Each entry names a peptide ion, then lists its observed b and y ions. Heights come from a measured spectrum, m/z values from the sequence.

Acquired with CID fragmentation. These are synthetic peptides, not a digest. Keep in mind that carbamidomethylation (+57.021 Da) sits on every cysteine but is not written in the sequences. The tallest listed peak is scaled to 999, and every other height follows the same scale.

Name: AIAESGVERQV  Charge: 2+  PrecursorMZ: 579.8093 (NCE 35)
185.128	113	b2
246.145	94	y2
256.166	57	b3
344.193	38	y6^2+
385.208	170	b4
402.246	151	y3
452.230	113	y8^2+
457.241	207	b9^2+
472.240	132	b5
487.749	999	y9^2+
521.270	999	b10^2+
529.262	94	b6
531.289	490	y4
544.291	245	y10^2+
628.330	170	b7
630.357	170	y5
687.378	264	y6
757.373	151	b8
774.410	302	y7
903.453	113	y8
913.474	283	b9
974.490	226	y9
1041.532	38	b10

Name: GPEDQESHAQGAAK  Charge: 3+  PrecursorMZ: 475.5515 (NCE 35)
155.081	80	b2
284.124	70	b3
341.685	30	y7^2+
346.208	30	y4
385.201	210	y8^2+
399.151	70	b4
440.675	70	b8^2+
449.723	90	y9^2+
513.752	140	y10^2+
527.210	20	b5
540.223	20	b10^2+
545.304	60	y6
571.265	430	y11^2+
604.252	20	b12^2+
635.787	999	y12^2+
639.771	40	b13^2+
656.252	30	b6
682.363	10	y7
684.313	10	y13^2+
769.395	10	y8

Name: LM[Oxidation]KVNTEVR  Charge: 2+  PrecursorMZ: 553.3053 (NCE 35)
175.119	61	y1
261.127	242	b2
274.187	454	y2
389.222	121	b3
403.230	91	y3
423.246	545	y7^2+
488.290	242	b4
496.763	484	y8^2+
504.278	515	y4
602.333	61	b5
618.321	636	y5
717.389	848	y6
832.423	272	b7
845.484	999	y7
931.492	61	b8

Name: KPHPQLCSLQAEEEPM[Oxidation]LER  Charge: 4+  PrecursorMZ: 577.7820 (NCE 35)
175.119	20	y1
209.126	20	y3^2+
226.155	60	b2
282.644	10	y4^2+
304.162	60	y2
331.171	929	y5^2+
351.208	20	b6^2+
354.524	20	b9^3+
363.214	20	b3
395.692	50	y6^2+
397.210	30	b10^3+
417.246	100	y3
420.889	140	b11^3+
431.224	30	b7^2+
460.267	60	b4
463.903	260	b12^3+
474.740	30	b8^2+
506.917	460	b13^3+
524.734	40	y8^2+
531.282	150	b9^2+
549.931	999	b14^3+
560.253	190	y9^2+
564.281	80	y4
595.311	400	b10^2+
624.282	40	y10^2+
630.830	390	b11^2+
661.334	869	y5
668.989	70	b17^3+
680.824	20	y11^2+
695.351	569	b12^2+
701.409	40	b6
712.003	90	b18^3+
724.340	10	y12^2+
759.872	519	b13^2+
790.376	160	y6
824.393	829	b14^2+
919.419	140	y7
946.438	30	b16^2+
1048.462	20	y8
1119.499	20	y9

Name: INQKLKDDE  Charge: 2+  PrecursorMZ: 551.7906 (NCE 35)
228.134	170	b2
242.648	50	b4^2+
263.087	120	y2
356.193	150	b3
374.198	30	y6^2+
378.114	80	y3
420.751	170	b7^2+
438.227	130	y7^2+
478.264	999	b8^2+
484.288	80	b4
495.249	879	y8^2+
506.209	300	y4
597.372	230	b5
619.293	440	y5
725.467	160	b6
747.388	420	y6
840.494	240	b7
875.447	290	y7
955.521	130	b8
989.490	70	y8

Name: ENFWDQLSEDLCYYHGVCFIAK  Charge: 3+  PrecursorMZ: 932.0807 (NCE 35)
391.161	30	b3
466.245	30	y8^2+
478.302	10	y4
577.241	40	b4
629.308	70	y10^2+
638.333	40	y5
692.267	30	b5
709.323	120	y11^2+
737.401	20	y6
765.865	150	y12^2+
794.423	90	y7
820.326	20	b6
823.379	200	y13^2+
887.900	300	y14^2+
987.958	589	y16^2+
1020.442	10	b8
1051.987	360	y17^2+
1094.545	50	y9
1109.501	999	y18^2+
1149.485	10	b9
1202.541	559	y19^2+
1257.609	30	y10
1264.512	10	b10
1417.639	10	y11
1645.750	20	y13

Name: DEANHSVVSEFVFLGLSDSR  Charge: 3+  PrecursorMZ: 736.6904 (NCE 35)
245.077	10	b2
262.151	160	y2
377.178	290	y3
447.738	40	y8^2+
464.210	330	y4
534.733	20	b10^2+
567.216	10	b5
577.294	260	y5
608.267	80	b11^2+
634.315	839	y6
635.327	240	y11^2+
657.802	270	b12^2+
728.378	60	y13^2+
747.400	110	y7
753.316	10	b7
787.878	819	b14^2+
816.389	500	b15^2+
852.385	50	b8
872.931	699	b16^2+
894.468	190	y8
916.447	999	b17^2+
939.417	10	b9
946.979	10	y17^2+
973.960	250	b18^2+
982.497	10	y18^2+
993.536	30	y9
1017.476	100	b19^2+
1068.459	20	b10
1215.528	20	b11
1314.596	30	b12

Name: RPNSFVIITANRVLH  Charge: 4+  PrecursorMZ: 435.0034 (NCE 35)
254.161	50	b2
301.656	110	b5^2+
308.519	50	y8^3+
346.214	280	y9^3+
351.190	350	b6^2+
355.209	60	y6^2+
379.236	130	y10^3+
405.733	150	y7^2+
407.732	120	b7^2+
455.236	60	b4
462.275	450	y8^2+
464.274	50	b8^2+
495.284	130	y13^3+
514.798	30	b9^2+
518.817	999	y9^2+
568.351	290	y10^2+
602.305	150	b5
641.885	20	y11^2+
701.373	120	b6
814.457	30	b7

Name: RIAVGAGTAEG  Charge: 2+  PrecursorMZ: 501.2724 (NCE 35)
205.082	40	y2
270.192	10	b2
276.119	30	y3
341.230	80	b3
363.716	30	b8^2+
377.167	20	y4
399.235	100	b9^2+
434.188	60	y5
440.298	160	b4
463.756	999	b10^2+
562.247	90	y7
568.357	100	b6
625.378	30	b7
661.315	60	y8
726.426	130	b8
732.352	20	y9
797.463	240	b9

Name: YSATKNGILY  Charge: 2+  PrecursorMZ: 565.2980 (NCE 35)
182.081	300	y1
251.103	280	b2
295.165	569	y2
322.140	30	b3
404.732	80	y7^2+
408.249	20	y3
418.219	90	b8^2+
423.187	130	b4
440.250	150	y8^2+
465.271	250	y4
474.761	609	b9^2+
483.766	60	y9^2+
551.282	130	b5
579.314	30	y5
665.325	50	b6
707.409	250	y6
722.347	30	b7
808.456	350	y7
835.431	999	b8
879.493	719	y8
948.515	809	b9
966.525	110	y9

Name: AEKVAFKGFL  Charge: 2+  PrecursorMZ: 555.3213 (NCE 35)
201.087	30	b2
279.170	50	y2
329.182	90	b3
336.192	20	y3
341.700	999	y6^2+
387.729	20	b7^2+
416.240	10	b8^2+
428.250	420	b4
455.281	619	y8^2+
464.287	140	y4
489.774	140	b9^2+
499.287	240	b5
519.803	100	y9^2+
611.355	280	y5
646.356	110	b6
682.392	859	y6
774.451	160	b7
781.461	659	y7
831.472	40	b8
909.556	110	y8
978.541	40	b9

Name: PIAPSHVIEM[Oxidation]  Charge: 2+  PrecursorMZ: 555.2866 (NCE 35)
166.053	960	y1
211.144	269	b2
282.181	154	b3
295.096	269	y2
351.700	38	b7^2+
366.173	38	y6^2+
408.180	269	y3
414.700	38	y7^2+
450.218	192	y8^2+
466.266	154	b5
472.764	999	b9^2+
507.248	115	y4
603.325	115	b6
644.307	38	y5
702.393	269	b7
815.477	346	b8
828.392	461	y7
899.429	461	y8
944.520	500	b9
1012.513	77	y9

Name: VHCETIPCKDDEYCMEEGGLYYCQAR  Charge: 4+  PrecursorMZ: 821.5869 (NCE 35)
246.156	30	y2
267.626	10	y4^2+
349.158	60	y5^2+
374.215	70	y3
430.690	190	y6^2+
487.232	40	y7^2+
515.742	70	y8^2+
534.245	490	y4
544.253	50	y9^2+
549.897	10	b13^3+
603.241	20	b14^3+
608.774	60	y10^2+
627.255	30	b5
673.296	20	y11^2+
678.290	40	b11^2+
689.935	50	b16^3+
697.309	919	y5
732.950	80	b17^3+
738.816	10	y12^2+
740.340	240	b6
742.811	70	b12^2+
751.957	60	b18^3+
770.964	280	b19^3+
808.659	360	b20^3+
848.669	80	y20^3+
860.372	999	y6
886.364	10	y21^3+
900.363	20	y14^2+
904.358	150	b14^2+
917.367	100	b22^3+
920.047	10	y22^3+
969.878	160	b15^2+
970.711	110	b23^3+
973.456	110	y7
997.423	20	b8
1016.404	10	y24^3+
1030.477	100	y8
1034.399	160	b16^2+
1062.091	30	y25^3+
1087.499	120	y9
1098.921	190	b17^2+
1125.518	10	b9
1127.431	120	b18^2+
1155.942	929	b19^2+
1212.484	659	b20^2+
1216.542	40	y10
1294.016	200	b21^2+
1329.042	10	y21^2+
1375.547	40	b22^2+